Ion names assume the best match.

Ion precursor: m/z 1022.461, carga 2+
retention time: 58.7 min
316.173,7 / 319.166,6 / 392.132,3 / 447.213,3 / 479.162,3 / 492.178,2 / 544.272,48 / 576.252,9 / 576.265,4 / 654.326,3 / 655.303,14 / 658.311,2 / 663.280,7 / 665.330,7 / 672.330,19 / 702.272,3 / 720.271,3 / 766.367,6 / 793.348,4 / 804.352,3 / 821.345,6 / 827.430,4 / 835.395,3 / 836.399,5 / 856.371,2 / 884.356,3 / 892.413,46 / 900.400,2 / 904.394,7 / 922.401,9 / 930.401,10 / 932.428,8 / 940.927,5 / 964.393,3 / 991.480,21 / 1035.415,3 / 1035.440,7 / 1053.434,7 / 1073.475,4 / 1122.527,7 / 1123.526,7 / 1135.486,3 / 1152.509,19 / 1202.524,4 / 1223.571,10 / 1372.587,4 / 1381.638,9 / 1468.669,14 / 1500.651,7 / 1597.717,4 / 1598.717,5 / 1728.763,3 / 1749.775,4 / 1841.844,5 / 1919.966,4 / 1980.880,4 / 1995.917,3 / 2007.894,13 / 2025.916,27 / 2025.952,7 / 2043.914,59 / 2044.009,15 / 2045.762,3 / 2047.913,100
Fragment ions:
m/z 316.173: b3
m/z 319.166: y3
m/z 392.132: int. MME
m/z 447.213: b4
m/z 479.162: int. MMES
m/z 544.272: y5
m/z 576.252: b5
m/z 654.326: y6-H2O
m/z 655.303: y6-NH3
m/z 663.280: b6
m/z 672.330: y6
m/z 821.345: b8
m/z 835.395: y7
m/z 856.371: y16-NH3²⁺
m/z 892.413: y8
m/z 904.394: b9-H2O
m/z 922.401: b9
m/z 930.401: y17²⁺
m/z 991.480: y9
m/z 1035.440: b10-H2O
m/z 1053.434: b10
m/z 1122.527: y10
m/z 1123.526: y10 iso1
m/z 1152.509: b11
m/z 1223.571: y11
m/z 1372.587: b13
m/z 1381.638: y13
m/z 1468.669: y14
m/z 1500.651: b14
m/z 1597.717: b15
m/z 1598.717: b15 iso1
m/z 1728.763: y16
m/z 2043.914: prec
First choice: ALMMESGTTMVGYQPQGDK
Conf.: 0.99
Chemical formula: C85H138N22O30S3
Theoretical neutral mass: 2042.9111 Da
Bond coverage: 14 of 18
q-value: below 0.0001
From protein: Glutamate decarboxylase 1 (GAD1, Q99259)
Protein positions: 544-562
Species: Homo sapiens
Order taken from the database: A1-L2, G7-T8, G17-K19

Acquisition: In terms of species, the sample is from Homo sapiens. The protease here was trypsin. MS instrument: timsTOF Pro.